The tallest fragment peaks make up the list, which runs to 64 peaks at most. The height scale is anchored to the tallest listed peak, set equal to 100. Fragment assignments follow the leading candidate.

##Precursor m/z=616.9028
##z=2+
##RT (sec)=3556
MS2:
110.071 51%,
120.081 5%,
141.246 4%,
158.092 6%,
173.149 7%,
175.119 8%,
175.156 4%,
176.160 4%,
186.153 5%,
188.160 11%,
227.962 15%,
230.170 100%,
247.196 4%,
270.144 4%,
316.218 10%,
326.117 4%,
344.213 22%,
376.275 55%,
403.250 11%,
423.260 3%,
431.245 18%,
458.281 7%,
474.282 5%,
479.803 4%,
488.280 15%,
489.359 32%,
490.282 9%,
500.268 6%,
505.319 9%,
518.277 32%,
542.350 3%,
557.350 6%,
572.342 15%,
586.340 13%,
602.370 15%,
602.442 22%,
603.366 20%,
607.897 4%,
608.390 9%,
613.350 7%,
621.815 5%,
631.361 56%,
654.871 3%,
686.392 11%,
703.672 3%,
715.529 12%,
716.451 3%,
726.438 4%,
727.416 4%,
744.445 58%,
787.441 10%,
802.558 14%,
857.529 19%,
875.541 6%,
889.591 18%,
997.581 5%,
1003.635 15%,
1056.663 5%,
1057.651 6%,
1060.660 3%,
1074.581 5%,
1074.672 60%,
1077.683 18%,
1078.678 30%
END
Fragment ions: intact tag = 230.170, b5 = 744.445, b4 = 631.361, y1 = 376.275, b3 = 518.277, y2 = 489.359, y3 = 602.442, b1 = 344.213, a4 = 603.366, b6 = 857.529, b2 = 431.245, y6 = 889.591, y5 = 802.558, y4 = 715.529, a2 = 403.250, a1 = 316.218, prec-NH3 2+ = 608.390, a3 = 490.282, b4-H2O = 613.350, b3-H2O = 500.268, prec-H2O 2+ = 607.897, b5-NH3 = 727.416, b5-H2O = 726.438, a5 = 716.451
Likeliest peptide: (tmt)-NSSLLLK(tmt) 99%
Chemical formula: C50[13C]8H103N11[15N]2O15 | Mass error: +0.4 ppm | Matched intensity: 57% | Cleavages seen: 6 of 6 | Protein: Pericentrin-like protein, isoform F (Plp, Q400N2) | Taxon: Drosophila melanogaster | Order not shown by the fragments: none

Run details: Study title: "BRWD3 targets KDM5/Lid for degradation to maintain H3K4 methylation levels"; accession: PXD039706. Sample origin: Drosophila melanogaster. Experimental condition: material: embryos; time: 18-24 h after egg laying; extract: anti-HA immunoprecipitation; mixed conditions: BRWD3-HA IP and Oregon-R control IP, 3 replicates each. Digested with trypsin. The peptide ions were fragmented by HCD; the mass spectrometer was Orbitrap Fusion.